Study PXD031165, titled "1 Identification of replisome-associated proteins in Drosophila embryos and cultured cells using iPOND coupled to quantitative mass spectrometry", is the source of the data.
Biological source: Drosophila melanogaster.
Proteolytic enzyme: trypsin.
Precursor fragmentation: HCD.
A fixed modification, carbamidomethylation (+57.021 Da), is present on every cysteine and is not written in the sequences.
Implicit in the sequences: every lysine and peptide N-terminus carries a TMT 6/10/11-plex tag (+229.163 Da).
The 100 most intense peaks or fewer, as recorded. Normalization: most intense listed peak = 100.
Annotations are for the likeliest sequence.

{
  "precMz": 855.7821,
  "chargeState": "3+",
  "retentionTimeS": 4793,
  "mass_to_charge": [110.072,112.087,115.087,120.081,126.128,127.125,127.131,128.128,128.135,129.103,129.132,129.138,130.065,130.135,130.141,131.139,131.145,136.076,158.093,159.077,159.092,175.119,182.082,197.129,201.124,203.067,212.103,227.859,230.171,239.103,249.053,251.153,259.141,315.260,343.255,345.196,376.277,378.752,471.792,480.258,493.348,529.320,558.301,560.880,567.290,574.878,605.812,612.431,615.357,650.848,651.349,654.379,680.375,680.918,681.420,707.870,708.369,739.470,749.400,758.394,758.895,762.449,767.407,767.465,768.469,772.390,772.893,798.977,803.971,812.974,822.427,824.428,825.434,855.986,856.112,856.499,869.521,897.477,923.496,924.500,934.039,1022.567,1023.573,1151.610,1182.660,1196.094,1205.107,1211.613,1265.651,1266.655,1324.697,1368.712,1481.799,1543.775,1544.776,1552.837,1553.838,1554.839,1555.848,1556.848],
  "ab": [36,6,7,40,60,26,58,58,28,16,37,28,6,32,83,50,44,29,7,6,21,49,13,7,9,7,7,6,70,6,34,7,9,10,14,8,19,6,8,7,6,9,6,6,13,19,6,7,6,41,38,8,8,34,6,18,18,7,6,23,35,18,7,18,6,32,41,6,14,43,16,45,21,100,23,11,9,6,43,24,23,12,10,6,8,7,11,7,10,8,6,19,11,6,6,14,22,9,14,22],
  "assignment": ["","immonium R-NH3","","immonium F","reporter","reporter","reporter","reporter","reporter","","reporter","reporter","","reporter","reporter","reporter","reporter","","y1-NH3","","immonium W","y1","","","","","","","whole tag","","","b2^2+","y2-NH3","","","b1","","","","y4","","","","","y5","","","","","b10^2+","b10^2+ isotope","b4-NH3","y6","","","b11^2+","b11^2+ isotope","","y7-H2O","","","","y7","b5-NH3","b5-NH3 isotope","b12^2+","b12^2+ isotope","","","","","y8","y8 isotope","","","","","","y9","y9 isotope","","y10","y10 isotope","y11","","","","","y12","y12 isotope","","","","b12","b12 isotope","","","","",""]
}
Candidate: DRLGLWGTGDNEVVGSLSGFTR 99%
Modified residues: only the fixed ones | Chemical formula: C109[13C]4H178N31[15N]O36 | Monoisotopic mass: 2564.3186 Da | Precursor error: +2.3 ppm | Bonds covered: 12 of 21 | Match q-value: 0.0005 | Precursor neutral mass: 2564.324 Da | Order taken from the database: L3-D10, G19-T21